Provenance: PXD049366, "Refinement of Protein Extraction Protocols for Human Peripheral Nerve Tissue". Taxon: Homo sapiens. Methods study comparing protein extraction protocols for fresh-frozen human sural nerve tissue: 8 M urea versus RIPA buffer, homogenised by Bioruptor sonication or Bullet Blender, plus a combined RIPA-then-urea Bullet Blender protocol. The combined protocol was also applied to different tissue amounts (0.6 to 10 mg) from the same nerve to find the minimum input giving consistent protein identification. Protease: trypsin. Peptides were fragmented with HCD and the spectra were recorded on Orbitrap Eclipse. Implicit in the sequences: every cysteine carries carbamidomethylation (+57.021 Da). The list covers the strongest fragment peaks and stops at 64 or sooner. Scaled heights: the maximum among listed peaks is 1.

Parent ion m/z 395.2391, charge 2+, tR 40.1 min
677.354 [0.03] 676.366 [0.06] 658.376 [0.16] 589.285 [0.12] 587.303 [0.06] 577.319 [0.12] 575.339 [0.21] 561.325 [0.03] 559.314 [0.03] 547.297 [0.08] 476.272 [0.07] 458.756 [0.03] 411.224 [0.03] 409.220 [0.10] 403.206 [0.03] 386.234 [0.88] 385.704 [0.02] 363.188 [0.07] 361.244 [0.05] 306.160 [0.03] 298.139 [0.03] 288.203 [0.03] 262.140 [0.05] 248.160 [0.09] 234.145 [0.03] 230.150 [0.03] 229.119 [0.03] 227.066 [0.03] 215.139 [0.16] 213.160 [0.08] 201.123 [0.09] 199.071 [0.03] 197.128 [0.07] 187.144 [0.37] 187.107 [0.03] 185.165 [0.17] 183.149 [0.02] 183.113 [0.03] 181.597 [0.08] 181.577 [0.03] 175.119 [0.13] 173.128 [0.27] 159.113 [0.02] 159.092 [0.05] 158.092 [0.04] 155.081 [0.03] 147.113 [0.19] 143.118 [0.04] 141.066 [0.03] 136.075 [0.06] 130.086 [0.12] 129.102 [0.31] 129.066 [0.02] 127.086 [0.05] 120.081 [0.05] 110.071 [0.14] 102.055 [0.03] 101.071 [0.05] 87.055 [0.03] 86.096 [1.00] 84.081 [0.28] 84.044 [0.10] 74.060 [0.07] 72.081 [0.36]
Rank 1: TLVITDK - 80%; or TLVELSK - 10%; or LVTDLTK - 5%
More than one peptide fits the precursor and some of the fragments.
Annotated peaks for the first candidate: immonium L/I 86.10, precursor-H2O 2+ 386.23, a2 187.14, immonium V 72.08, y1-H2O 129.10, immonium K-NH3 84.08, y5 575.34, y1 147.11, int LV-CO 185.17, b2 215.14, y1-NH3 130.09, int LV 213.16, b2-H2O 197.13, a1 74.06, y4 476.27, y3 363.19, y2 262.14